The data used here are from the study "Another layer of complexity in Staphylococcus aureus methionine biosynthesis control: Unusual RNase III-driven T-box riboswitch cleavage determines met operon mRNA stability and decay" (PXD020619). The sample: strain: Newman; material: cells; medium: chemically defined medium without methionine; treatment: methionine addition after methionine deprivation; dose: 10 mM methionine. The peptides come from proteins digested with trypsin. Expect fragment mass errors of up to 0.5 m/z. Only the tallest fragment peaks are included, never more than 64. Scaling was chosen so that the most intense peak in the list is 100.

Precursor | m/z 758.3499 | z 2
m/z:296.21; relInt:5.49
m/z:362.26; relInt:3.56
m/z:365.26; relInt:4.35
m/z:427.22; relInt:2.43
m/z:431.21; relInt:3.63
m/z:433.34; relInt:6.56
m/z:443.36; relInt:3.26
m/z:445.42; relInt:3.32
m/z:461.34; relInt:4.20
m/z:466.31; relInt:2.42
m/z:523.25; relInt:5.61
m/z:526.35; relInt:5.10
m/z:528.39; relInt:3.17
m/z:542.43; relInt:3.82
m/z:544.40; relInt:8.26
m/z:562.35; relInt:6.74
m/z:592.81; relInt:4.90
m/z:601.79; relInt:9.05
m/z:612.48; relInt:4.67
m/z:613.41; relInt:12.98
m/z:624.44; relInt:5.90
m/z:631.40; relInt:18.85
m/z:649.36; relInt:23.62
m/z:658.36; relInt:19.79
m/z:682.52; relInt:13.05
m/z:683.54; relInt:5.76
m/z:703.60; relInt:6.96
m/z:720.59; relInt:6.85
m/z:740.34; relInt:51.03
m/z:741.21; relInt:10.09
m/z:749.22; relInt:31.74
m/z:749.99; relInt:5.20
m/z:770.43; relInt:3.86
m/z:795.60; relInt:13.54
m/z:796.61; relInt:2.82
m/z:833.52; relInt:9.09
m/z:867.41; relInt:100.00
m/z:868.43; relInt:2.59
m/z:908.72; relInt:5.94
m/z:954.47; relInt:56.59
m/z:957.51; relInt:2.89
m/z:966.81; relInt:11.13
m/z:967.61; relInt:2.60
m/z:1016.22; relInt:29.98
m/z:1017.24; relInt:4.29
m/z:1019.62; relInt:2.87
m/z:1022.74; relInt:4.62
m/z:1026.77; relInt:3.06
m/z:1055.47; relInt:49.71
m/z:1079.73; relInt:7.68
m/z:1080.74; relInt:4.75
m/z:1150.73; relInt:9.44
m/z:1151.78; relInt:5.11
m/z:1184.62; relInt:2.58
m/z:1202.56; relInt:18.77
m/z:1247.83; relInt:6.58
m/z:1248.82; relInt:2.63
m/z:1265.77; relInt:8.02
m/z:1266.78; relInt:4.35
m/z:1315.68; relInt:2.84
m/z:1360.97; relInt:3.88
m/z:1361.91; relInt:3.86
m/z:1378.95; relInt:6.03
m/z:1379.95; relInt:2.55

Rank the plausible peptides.
VTLFTSPSC(cam)TSC(cam)R, probability 99%

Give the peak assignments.
296.21: b3-H2O
433.34: a4
443.36: b4-H2O
461.34: b4
523.25: y4
528.39: y9^2
544.40: b5-H2O
562.35: b5
601.79: y10^2
631.40: b6-H2O
649.36: b6
658.36: y11^2
749.22: precursor-H2O^2
770.43: y6
833.52: b8
867.41: y7
868.43: y7+i
954.47: y8
1055.47: y9
1184.62: y10-H2O
1202.56: y10
1315.68: y11

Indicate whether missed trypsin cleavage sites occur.
Missed cleavages: none.

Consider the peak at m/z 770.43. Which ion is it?
For m/z 770.43, the assignment is y6: the last 6 residues (SCTSCR), charge 1+.

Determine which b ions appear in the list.
b4, b5, b6 and b8.

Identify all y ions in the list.
y4, y6, y7, y8, y9, y10 and y11.